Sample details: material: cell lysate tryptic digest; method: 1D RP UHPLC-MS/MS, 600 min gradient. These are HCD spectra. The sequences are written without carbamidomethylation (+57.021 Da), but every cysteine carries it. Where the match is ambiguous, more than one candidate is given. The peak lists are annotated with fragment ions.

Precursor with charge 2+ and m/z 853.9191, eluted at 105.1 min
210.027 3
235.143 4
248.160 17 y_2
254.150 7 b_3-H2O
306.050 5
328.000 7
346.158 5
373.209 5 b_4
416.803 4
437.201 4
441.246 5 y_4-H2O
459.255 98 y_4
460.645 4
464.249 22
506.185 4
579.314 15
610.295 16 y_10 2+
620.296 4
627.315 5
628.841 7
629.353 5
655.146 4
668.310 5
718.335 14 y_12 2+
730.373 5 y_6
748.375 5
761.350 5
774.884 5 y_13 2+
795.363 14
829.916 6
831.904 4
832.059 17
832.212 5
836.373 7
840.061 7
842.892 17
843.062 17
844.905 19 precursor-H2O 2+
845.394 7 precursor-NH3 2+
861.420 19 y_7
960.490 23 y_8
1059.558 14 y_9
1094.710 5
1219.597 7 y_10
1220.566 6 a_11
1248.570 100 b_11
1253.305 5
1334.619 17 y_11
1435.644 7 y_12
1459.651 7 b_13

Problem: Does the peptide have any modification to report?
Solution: None.

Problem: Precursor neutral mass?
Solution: 1705.824 Da = 2 × (m/z − 1.00728).

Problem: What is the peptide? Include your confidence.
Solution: GTLTDCVVMRDPNTK
Probability: 99%

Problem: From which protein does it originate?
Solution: Heterogeneous nuclear ribonucleoprotein A1 (HNRNPA1, P09651), residues 38 to 52; it is shared, with other genes numbering 2.

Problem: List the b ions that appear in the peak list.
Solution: b4, b11 and b13.

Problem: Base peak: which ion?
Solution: m/z 1248.570 corresponds to b_11, i.e. the first 11 residues (GTLTDCVVMRD), charge 1+.